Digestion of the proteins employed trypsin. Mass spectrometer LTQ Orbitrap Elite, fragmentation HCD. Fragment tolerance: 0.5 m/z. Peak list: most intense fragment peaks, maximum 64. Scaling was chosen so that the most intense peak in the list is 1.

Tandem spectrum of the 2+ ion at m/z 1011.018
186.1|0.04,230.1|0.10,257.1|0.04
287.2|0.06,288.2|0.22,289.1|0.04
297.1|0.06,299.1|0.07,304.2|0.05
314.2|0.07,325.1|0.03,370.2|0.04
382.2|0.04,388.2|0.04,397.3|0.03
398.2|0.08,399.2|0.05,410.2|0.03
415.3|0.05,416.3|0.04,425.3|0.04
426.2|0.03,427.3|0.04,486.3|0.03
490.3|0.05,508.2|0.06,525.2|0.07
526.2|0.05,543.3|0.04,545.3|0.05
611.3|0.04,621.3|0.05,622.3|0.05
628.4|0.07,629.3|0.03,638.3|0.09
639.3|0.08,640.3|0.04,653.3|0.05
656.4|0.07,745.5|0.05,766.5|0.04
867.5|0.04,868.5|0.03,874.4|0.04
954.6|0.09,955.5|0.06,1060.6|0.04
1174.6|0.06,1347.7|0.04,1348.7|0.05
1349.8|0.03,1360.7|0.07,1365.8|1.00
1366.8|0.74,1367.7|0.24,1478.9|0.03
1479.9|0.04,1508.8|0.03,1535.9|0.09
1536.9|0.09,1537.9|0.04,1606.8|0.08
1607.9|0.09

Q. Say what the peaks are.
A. 288.2 [y2] | 490.3 [y4] | 653.3 [y5] | 766.5 [y6] | 867.5 [y7] | 1365.8 [y12] | 1478.9 [y13] | 1535.9 [y14] | 1606.8 [y15] | 230.1 [b2] | 287.2 [b3] | 415.3 [b4] | 486.3 [b5] | 543.3 [b6] | 656.4 [b7] | 1347.7 [y12-H2O] | 1348.7 [y12-NH3] | 397.3 [b4-H2O] | 398.2 [b4-NH3] | 525.2 [b6-H2O] | 638.3 [b7-H2O] | 628.4 [a7] | 954.6 [y8 or b10] | 1349.8 [y12-NH3 isotope] | 1366.8 [y12 isotope] | 1479.9 [y13 isotope] | 1536.9 [y14 isotope] | 1607.9 [y15 isotope]

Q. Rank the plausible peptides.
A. TQGQAGIPSNISTLYSDIR, probability 99%

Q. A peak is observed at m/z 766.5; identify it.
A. The m/z 766.5 peak is y6, meaning the last 6 residues (LYSDIR), charge 1+.

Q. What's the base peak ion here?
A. mz=1365.8; ion=y12; description=the last 12 residues (PSNISTLYSDIR), charge 1+